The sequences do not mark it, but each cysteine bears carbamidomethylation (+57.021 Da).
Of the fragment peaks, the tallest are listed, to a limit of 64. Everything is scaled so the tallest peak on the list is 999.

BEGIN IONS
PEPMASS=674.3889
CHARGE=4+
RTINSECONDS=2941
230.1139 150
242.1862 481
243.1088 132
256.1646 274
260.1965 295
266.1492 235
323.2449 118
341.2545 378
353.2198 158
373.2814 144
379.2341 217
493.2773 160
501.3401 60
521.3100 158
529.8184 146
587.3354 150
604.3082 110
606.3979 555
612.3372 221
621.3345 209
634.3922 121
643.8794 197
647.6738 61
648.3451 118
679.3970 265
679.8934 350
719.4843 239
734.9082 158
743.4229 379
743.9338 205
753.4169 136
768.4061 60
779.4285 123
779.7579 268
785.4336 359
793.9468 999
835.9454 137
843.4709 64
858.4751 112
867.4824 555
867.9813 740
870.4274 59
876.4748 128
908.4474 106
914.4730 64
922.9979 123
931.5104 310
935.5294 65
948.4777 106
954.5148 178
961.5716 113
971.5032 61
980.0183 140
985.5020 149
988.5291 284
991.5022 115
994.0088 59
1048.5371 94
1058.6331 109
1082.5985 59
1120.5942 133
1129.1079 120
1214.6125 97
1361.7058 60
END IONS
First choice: LKVPPAINQFTQALDRQTATQLLK (confident)
PTMs: none
Molecular formula: C121H204N34O35
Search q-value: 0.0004
Precursor neutral mass: 2693.526 Da
Order not shown by the fragments: L1-K2, P5-A6, R16-T20, L23-K24
Matched peaks:
y2	260.1965
y3	373.2814
y4	501.3401
y9	1058.6331
y9++	529.8184
y10++	587.3354
y11++	643.8794
y12++	679.3970
y13++	743.4229
y14++	793.9468
y15++	867.4824
y16++	931.5104
y17++	988.5291
y20++	1129.1079
y21+++	785.4336
b2	242.1862
b3	341.2545
b6	606.3979
b7	719.4843
y9-NH3++	521.3100
y13-NH3++	734.9082
y15-H2O++	858.4751
y16-NH3++	922.9979
y17-NH3++	980.0183
y20-NH3++	1120.5942
b3-H2O	323.2449
int. TQ	230.1139
int. NQ	243.1088
int. PPA	266.1492
int. PPAI	379.2341
int. PPAIN	493.2773
int. PPAINQ	621.3345
y12++ isotope	679.8934
y15++ isotope	867.9813

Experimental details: Sample origin: Mus musculus. Recorded for this sample: strain: RAW264.7; material: macrophage cell line whole-cell lysate; time: 20 minutes; extract: anti-Gpr54 immunoprecipitation, on-bead tryptic digest. Digestion enzyme: trypsin. Note that the data were acquired on Q Exactive with HCD fragmentation.